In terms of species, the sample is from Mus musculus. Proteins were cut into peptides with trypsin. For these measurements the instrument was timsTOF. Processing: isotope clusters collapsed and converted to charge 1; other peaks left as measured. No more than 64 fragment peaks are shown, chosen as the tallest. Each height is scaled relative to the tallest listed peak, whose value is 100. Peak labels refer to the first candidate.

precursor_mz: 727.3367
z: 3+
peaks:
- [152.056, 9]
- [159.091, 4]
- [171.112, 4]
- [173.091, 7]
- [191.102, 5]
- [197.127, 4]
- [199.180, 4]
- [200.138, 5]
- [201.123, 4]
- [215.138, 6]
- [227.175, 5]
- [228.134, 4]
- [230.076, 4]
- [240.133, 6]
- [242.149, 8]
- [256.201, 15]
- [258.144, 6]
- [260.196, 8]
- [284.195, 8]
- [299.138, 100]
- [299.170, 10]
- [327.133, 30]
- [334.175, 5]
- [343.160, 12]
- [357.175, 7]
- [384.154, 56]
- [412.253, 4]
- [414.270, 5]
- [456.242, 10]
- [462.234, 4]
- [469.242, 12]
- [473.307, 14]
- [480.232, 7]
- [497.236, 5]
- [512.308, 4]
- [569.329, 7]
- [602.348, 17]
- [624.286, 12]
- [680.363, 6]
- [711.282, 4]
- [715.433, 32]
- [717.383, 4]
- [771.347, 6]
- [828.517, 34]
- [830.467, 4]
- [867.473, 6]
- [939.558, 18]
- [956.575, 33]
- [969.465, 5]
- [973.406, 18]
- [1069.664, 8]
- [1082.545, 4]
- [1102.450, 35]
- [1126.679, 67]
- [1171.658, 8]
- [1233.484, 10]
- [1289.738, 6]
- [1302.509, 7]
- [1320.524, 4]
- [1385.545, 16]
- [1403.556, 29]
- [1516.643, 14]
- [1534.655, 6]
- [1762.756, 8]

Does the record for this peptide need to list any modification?
No, none to report.

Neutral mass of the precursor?
The expression (m/z − 1.00728) × 3 evaluates to 2178.988 Da.

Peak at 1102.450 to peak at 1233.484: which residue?
The separation is 131.034, consistent with methionine (M) at residue mass 131.040.

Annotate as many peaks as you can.
191.102 → y2
480.232 → b4
624.286 → b6
771.347 → b7
973.406 → b9
1102.450 → b10
1233.484 → b11
1320.524 → b12
711.282 → b13^2
1534.655 → b14
1762.756 → b16
173.091 → y2-H2O
1302.509 → b12-H2O
1403.556 → b13-H2O
1516.643 → b14-H2O
299.170 → internal-NLA
343.160 → internal-LDN
456.242 → internal-ILDN

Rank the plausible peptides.
RHADGSFSDEMSTILDNLAT, 99%

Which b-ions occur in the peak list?
b4, b6, b7, b9, b10, b11, b12, b13, b14 and b16.